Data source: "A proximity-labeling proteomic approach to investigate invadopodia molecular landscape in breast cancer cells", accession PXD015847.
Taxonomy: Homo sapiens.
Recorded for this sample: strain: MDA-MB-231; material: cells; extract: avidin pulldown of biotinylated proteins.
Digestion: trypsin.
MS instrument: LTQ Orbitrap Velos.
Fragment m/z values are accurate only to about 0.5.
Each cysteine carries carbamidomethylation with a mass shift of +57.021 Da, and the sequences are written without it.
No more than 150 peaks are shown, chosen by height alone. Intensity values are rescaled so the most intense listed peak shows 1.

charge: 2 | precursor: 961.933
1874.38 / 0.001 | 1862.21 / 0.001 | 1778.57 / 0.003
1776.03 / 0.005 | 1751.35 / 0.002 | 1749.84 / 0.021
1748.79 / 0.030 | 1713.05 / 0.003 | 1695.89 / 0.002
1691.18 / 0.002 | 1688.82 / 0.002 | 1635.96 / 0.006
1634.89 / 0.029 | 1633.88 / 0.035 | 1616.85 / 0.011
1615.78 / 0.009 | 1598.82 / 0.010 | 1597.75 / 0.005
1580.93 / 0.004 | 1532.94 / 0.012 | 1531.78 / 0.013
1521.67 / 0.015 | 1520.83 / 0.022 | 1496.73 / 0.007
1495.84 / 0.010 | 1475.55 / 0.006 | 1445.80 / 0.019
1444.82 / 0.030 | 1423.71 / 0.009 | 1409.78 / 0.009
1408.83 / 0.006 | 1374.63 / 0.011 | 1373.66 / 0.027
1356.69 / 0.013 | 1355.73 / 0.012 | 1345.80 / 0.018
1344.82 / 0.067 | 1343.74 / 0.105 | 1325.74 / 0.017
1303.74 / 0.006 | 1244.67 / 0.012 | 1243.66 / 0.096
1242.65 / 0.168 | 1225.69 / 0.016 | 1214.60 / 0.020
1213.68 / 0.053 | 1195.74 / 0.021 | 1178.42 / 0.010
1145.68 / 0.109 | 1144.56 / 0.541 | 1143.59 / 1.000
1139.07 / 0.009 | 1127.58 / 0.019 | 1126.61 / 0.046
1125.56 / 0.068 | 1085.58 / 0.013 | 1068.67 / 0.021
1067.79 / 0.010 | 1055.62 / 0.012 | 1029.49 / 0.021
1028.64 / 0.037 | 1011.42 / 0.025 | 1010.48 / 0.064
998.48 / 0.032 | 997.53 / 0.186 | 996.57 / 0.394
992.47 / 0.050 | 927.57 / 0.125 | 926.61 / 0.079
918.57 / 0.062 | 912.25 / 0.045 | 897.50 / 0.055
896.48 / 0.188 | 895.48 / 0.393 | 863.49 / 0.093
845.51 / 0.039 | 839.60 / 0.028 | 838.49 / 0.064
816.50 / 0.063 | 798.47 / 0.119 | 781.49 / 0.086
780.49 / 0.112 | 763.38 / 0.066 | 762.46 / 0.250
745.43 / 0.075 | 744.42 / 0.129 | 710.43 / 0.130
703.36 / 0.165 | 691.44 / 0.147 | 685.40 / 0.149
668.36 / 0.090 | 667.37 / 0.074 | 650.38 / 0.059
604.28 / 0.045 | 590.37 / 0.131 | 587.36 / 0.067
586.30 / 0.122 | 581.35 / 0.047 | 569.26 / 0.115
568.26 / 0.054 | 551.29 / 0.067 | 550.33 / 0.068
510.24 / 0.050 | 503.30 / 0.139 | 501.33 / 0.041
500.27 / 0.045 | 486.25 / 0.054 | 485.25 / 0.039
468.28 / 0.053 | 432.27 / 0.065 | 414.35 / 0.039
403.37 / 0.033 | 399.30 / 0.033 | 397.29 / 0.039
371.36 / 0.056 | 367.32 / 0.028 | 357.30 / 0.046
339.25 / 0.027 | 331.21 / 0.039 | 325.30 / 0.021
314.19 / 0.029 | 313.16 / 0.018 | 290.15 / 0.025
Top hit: [Formyl]-FSESTTVFTGQCFIDR - favoured; else FS[Formyl]ESTTVFTGQCFIDR - outside chance
Positional isomers that this scan does not fully resolve.
Taxon: Gallus gallus
Observed mass: 1921.851 Da
Peak identities for the leading candidate: 290.15 (y2) | 403.37 (y3) | 550.33 (y4) | 710.43 (y5) | 762.46 (b7-H2O) | 780.49 (b7) | 838.49 (y6) | 839.60 (y6 M+1) | 895.48 (y7) | 896.48 (y7 M+1) | 927.57 (b8) | 996.57 (y8) | 997.53 (y8 M+1) | 1010.48 (b9-H2O) | 1011.42 (b9-H2O M+1) | 1028.64 (b9) | 1029.49 (b9 M+1) | 1085.58 (b10) | 1125.56 (y9-H2O) | 1143.59 (y9) | 1144.56 (y9 M+1) | 1195.74 (b11-H2O) | 1213.68 (b11) | 1214.60 (b11 M+1) | 1242.65 (y10) | 1243.66 (y10 M+1) | 1343.74 (y11) | 1344.82 (y11 M+1) | 1373.66 (b12) | 1374.63 (b12 M+1) | 1444.82 (y12) | 1445.80 (y12 M+1) | 1520.83 (b13) | 1521.67 (b13 M+1) | 1633.88 (b14) | 1634.89 (b14 M+1) | 1748.79 (b15) | 1749.84 (b15 M+1)